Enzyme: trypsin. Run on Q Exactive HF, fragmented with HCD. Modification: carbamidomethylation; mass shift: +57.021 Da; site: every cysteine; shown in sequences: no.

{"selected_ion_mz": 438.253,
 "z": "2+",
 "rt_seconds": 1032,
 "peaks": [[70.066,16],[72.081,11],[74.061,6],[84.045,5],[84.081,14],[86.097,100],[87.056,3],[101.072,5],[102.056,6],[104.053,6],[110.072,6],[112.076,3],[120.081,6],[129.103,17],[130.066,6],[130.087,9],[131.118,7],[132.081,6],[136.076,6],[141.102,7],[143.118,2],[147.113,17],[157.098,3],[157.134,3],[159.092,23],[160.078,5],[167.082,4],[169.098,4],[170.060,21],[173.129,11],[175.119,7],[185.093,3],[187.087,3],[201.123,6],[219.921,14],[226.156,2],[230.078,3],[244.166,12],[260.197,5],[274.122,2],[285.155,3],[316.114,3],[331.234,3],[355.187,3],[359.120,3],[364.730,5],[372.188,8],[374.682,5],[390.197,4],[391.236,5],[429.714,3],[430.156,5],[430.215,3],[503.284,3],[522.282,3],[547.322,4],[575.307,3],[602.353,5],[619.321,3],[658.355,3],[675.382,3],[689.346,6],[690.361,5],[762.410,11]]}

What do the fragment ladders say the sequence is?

The neutral mass of the precursor (m/z 438.253, 2+) is 874.491 Da.

y series, reading in from the C-terminus, initial value water plus a proton (19.018):
y1 147.113: +128.095 = K
y2 244.166: +97.053 = P
y3 391.236: +147.070 = F
y(n) 547.322: +156.086 = maybe R, or G + V; order not shown
y(n) 675.382: +128.060 = Q
y(n) 762.410: +87.028 = S
From the final y ion to the full peptide (MH+): 113.09 = L/I

Together the steps give LSQ{156.086}FPK, with each open stretch written as its mass. L is written for L/I.

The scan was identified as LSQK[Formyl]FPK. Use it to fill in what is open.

156.086 Da is K[Formyl], whose residues add up to 156.090.
Peptide mass: 874.491 Da (calculated).

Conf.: 0.90
What each peak is: 86.097 (imm. L/I), 129.103 (y1-H2O+), 147.113 (y1+), 70.066 (imm. P), 84.081 (imm. K-NH3), 244.166 (y2+), 173.129 (a2+), 762.410 (y6+), 130.087 (y1-NH3+), 372.188 (int. SQK[Formyl]), 120.081 (imm. F), 201.123 (b2+), 101.072 (imm. Q), 391.236 (y3+), 84.045 (imm. Q-NH3), 547.322 (y4+), 285.155 (int. QK[Formyl]), 658.355 (y5-NH3+), 675.382 (y5+), 226.156 (y2-H2O+)